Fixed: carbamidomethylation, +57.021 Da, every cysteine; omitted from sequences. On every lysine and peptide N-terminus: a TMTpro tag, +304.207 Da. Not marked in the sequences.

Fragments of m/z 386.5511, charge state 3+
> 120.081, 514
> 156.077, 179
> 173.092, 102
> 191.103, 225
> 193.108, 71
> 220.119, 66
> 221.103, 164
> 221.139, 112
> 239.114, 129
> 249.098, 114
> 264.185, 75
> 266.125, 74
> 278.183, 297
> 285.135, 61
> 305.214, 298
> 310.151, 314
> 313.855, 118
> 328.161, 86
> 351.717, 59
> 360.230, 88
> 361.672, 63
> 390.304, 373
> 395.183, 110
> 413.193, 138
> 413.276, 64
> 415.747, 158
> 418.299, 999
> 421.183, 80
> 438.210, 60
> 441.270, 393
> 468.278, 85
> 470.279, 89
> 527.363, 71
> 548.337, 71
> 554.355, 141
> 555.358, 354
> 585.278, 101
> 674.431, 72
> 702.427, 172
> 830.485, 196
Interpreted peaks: 191.103 = y2 +TA, 328.161 = y3 +H, 418.299 = b1 +I, 555.358 = b2 +H, 278.183 = b2^2+, 702.427 = b3 +F, 351.717 = b3^2+, 830.485 = b4 +Q, 415.747 = b4^2+, 173.092 = y2-H2O, 310.151 = y3-H2O, 438.210 = y4-H2O, 585.278 = y5-H2O, 361.672 = y6-H2O^2+, 390.304 = a1, 527.363 = a2, 674.431 = a3, 221.103 = int. HT-H2O, 239.114 = int. HT, 266.125 = int. QH, 285.135 = int. HF, 413.193 = int. HFQ, 120.081 = Imm-F, 305.214 = tag ion
Peptide candidates: {"IHFQHTA": 0.95}
Mods: only the fixed ones | Elemental formula: C47[13C]7H81N13[15N]2O13 | Monoisotopic mass: 1156.6314 Da | Precursor mass error: +0.1 ppm | Matched intensity: 73% | Bonds covered: 5 of 6 | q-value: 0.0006 | From protein: A-type potassium channel modulatory protein DPP6 (Dpp6, Q9Z218) | Measured neutral mass: 1156.631 Da | Specificity: one end was not made by the enzyme | Residues whose order the peaks leave open: T6-A7

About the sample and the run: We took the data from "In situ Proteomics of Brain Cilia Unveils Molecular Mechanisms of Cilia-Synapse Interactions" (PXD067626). Source organism: Mus musculus. Sample details: extract: streptavidin-enriched biotinylated proteins; fraction: fraction 6. Proteolysis was carried out with trypsin. The fragments were produced by HCD.